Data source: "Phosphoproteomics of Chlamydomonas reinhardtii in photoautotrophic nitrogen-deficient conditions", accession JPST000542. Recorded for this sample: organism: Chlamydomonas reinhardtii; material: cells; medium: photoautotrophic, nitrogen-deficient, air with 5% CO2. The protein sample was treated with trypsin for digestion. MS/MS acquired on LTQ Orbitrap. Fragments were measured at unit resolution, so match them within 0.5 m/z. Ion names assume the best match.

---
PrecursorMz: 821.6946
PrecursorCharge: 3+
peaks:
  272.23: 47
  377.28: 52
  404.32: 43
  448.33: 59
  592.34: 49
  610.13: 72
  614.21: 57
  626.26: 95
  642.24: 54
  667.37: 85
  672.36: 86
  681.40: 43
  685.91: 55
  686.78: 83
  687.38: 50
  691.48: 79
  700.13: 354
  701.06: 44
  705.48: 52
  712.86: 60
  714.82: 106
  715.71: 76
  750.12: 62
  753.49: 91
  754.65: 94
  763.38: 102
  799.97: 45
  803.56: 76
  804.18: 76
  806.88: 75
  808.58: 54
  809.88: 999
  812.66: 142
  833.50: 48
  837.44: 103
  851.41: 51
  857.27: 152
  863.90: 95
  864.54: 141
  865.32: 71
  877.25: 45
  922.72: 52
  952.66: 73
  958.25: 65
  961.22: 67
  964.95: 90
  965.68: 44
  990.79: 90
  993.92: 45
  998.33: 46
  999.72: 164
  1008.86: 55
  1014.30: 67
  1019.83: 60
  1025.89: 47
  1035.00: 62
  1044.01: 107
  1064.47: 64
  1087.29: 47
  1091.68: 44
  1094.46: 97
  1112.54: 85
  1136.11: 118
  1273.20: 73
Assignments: y3 = 377.28; y4 = 448.33; b7-H3PO4 = 642.24; b15-H3PO4^2 = 686.78; b14^2 = 700.13; y16^2 = 753.49; b17^2 = 806.88; b18-H3PO4^2 = 808.58; y8-H2O = 833.50; y8 = 851.41; b18^2 = 857.27; b9 = 958.25; b20^2 = 964.95; b21-H2O^2 = 999.72; b22^2 = 1044.01; y11 = 1064.47; b10 = 1087.29; b23^2 = 1094.46; b24-H2O^2 = 1136.11
Match: AGSLDES(ph)M(ox)AEAVAAAAATNTSATTR [tentative] / AGS(ph)LDESM(ox)AEAVAAAAATNTSATTR [tentative]